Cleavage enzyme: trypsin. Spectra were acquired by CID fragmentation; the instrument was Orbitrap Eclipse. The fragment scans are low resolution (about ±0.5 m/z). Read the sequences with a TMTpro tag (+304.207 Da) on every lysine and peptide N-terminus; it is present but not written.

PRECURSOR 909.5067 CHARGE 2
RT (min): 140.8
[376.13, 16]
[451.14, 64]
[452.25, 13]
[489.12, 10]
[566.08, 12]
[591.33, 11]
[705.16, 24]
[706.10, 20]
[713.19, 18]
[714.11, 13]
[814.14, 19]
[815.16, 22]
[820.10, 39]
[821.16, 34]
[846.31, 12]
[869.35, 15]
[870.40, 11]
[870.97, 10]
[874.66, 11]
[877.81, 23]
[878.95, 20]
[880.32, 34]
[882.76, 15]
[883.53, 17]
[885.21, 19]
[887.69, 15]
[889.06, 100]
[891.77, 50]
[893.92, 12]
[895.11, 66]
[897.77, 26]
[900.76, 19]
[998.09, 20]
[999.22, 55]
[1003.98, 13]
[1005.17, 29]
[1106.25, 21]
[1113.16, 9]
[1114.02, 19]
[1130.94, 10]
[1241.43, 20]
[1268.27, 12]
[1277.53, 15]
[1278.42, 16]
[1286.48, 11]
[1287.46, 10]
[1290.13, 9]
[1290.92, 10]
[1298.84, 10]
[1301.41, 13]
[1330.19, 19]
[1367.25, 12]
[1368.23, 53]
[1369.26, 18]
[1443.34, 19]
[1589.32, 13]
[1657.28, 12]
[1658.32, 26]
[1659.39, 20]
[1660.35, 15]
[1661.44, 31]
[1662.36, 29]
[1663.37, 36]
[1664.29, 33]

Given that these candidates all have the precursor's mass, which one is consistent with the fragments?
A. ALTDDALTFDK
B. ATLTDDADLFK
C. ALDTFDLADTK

Best fit: A
Matches among the b and y ions: 12 for A, 4 for B and 6 for C.

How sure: almost certain
Peaks accounted for:
m/z 376.13: b1
m/z 451.14: y1
m/z 452.25: y1 isotope
m/z 489.12: b2
m/z 566.08: y2
m/z 705.16: b4
m/z 713.19: y3
m/z 814.14: y4
m/z 820.10: b5
m/z 1113.16: y7